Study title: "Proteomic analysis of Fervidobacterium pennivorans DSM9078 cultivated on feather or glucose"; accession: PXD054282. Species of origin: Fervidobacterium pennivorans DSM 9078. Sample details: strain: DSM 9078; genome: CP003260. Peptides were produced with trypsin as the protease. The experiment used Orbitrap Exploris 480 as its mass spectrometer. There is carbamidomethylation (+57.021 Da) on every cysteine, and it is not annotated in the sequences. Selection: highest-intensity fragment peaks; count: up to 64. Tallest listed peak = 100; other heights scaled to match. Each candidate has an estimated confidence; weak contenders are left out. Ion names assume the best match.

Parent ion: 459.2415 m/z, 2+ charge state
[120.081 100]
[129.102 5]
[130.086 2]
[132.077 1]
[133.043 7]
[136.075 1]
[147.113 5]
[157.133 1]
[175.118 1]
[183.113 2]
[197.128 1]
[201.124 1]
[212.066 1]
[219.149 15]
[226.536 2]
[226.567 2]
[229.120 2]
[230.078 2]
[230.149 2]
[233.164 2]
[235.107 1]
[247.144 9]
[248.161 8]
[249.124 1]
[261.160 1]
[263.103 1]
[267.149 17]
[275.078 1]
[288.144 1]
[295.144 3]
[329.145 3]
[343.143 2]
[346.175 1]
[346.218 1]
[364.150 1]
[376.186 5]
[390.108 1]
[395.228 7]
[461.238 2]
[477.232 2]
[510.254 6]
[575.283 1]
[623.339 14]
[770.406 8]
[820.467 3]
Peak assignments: 147.113 is y_1 +K, 248.161 is y_2 +T, 395.228 is y_3 +F, 510.254 is y_4 +D, 623.339 is y_5 +L, 770.406 is y_6 +F, 295.144 is b_2 +FF, 129.102 is y_1-H2O, 130.086 is y_1-NH3, 230.149 is y_2-H2O, 267.149 is a_2, 233.164 is internal-FL-CO, 235.107 is internal-DF-CO, 249.124 is internal-FT, 261.160 is internal-FL, 263.103 is internal-DF, 364.150 is internal-DFT, 376.186 is internal-FLD, 477.232 is internal-LDFT, 120.081 is imm(F)
First choice: FFLDFTK, probability 99%
Chemical formula: C47H64N8O11; Organism: Fervidobacterium pennivorans; Order not shown by the fragments: none